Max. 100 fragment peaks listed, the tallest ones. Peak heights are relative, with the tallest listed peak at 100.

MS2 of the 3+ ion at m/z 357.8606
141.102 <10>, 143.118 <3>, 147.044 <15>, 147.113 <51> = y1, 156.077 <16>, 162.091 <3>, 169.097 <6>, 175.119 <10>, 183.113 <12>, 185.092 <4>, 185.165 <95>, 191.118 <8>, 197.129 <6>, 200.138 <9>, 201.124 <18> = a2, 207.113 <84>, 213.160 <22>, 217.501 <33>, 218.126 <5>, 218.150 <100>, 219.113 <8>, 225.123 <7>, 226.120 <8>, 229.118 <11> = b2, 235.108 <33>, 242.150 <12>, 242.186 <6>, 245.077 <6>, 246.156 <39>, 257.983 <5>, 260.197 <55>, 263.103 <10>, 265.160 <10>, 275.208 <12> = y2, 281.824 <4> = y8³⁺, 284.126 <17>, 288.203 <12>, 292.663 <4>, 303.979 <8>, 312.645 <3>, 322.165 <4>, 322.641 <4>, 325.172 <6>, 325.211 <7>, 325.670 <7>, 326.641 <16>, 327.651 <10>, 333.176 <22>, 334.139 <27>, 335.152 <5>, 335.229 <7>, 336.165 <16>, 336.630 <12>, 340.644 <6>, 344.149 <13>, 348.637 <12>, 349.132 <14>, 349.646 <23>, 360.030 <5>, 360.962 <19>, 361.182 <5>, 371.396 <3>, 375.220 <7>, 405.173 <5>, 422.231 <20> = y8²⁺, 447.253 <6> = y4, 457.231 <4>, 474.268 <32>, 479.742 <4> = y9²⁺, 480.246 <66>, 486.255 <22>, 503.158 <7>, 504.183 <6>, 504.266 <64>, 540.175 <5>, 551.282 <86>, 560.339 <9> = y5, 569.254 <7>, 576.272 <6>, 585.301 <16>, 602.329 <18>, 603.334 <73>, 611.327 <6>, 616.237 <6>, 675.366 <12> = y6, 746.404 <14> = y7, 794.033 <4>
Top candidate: IDPADLGDKK 0.90
Modified residues: none
Elemental formula: C46H78N12O17
Monoisotopic mass: 1070.5608 Da
Share of listed intensity explained: 11%
Bonds covered: 8 of 9
Species: Danio rerio
Measured neutral mass: 1070.560 Da

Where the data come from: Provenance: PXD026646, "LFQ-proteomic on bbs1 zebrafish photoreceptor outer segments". Organism of origin: Danio rerio. Recorded for this sample: material: photoreceptor outer segments (retina); genotype: wild type sibling; time: adult, 5 months; extract: sucrose gradient enriched outer segments. Protease for the digest: trypsin. Instrument used: Q Exactive HF. Fragmentation used: HCD.